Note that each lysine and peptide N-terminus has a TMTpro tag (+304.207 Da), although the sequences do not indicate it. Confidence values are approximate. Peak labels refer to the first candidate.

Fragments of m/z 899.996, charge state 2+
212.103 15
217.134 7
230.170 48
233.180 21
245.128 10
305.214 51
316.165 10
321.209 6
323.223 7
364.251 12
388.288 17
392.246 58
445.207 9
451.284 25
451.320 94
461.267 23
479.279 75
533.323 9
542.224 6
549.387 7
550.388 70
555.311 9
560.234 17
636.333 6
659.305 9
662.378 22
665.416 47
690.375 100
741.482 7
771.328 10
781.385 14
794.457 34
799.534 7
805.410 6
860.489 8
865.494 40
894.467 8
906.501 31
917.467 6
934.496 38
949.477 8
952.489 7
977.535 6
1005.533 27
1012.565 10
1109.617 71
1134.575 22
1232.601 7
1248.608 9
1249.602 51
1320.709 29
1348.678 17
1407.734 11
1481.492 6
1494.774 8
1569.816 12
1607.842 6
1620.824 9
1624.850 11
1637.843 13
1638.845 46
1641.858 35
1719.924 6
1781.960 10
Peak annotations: 451.32 y1 | 550.39 y2 | 665.42 y3 | 794.46 y4 | 865.49 y5 | 1012.57 y6 | 1109.62 y7 | 555.31 y7 2+ | 1320.71 y9 | 1407.73 y10 | 392.25 b1 | 479.28 b2 | 690.38 b4 | 934.50 b6 | 1005.53 b7 | 1134.58 b8 | 1249.60 b9 | 1348.68 b10 | 461.27 b2-H2O | 917.47 b6-NH3 | 364.25 a1 | 451.28 a2 | 662.38 a4 | 906.50 a6 | 977.54 a7 | 212.10 internal-PN | 217.13 internal-PF-CO | 245.13 internal-PF | 316.17 internal-PFA | 445.21 internal-PFAE | 560.23 internal-PFAED | 659.31 internal-PFAEDV | 305.21 cleaved tag
Best hit: SSPNPFAEDVK (0.99)
Modifications: only the fixed ones
Bond coverage: 9 of 10
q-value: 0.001
From protein: All-trans-retinol 13,14-reductase (Retsat, Q64FW2)
Taxon: Mus musculus
Observed mass: 1797.977 Da
Order not shown by the fragments: P3-N4

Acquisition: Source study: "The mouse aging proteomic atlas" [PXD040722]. Sample: Mus musculus. Sample conditions: strain: C57BL/6J; genotype: wild type; mixed in run: ages 6, 15, 24 and 30 months. The peptides come from proteins digested with trypsin. Data were collected on Orbitrap Fusion Lumos.